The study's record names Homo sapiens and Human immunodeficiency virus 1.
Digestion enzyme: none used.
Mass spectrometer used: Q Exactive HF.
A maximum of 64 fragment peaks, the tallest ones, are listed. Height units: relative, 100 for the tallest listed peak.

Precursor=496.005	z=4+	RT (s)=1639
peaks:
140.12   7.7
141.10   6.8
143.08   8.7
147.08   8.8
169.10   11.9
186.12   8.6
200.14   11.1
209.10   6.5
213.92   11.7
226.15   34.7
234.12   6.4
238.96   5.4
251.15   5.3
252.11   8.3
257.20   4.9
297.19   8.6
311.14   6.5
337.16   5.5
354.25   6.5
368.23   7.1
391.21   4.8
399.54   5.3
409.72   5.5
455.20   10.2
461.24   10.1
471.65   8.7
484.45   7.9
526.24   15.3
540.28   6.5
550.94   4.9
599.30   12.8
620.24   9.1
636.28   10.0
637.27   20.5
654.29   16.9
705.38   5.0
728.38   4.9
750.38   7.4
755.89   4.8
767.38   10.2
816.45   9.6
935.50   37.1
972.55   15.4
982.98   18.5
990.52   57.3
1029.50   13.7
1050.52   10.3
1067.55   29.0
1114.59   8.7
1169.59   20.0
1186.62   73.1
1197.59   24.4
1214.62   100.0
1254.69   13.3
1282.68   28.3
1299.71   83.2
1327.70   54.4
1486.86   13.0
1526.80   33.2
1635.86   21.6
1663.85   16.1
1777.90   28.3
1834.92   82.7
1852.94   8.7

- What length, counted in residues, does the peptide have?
  17 amino acid residues.

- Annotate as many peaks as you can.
  y1 147.08; y4 455.20; y5 526.24; y6 654.29; y7 767.38; y15+++ 599.30; b2 186.12; b7 816.45; b9 1067.55; b10 1214.62; b11 1327.70; b12++ 728.38; b13 1526.80; b14 1663.85; b15 1777.90; b16 1834.92; y6-NH3 637.27; b2-NH3 169.10; b8-H2O 935.50; b9-NH3 1050.52; b10-NH3 1197.59; a10 1186.62; a11 1299.71; a14 1635.86; int AH 209.10; int HN 252.11; int QAH 337.16

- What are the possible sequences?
  GKQRMSKHNFLQAHNGQ (99%)

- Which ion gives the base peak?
  The ion b10 gives the peak at m/z 1214.62; it corresponds to the first 10 residues (GKQRMSKHNF), charge 1+.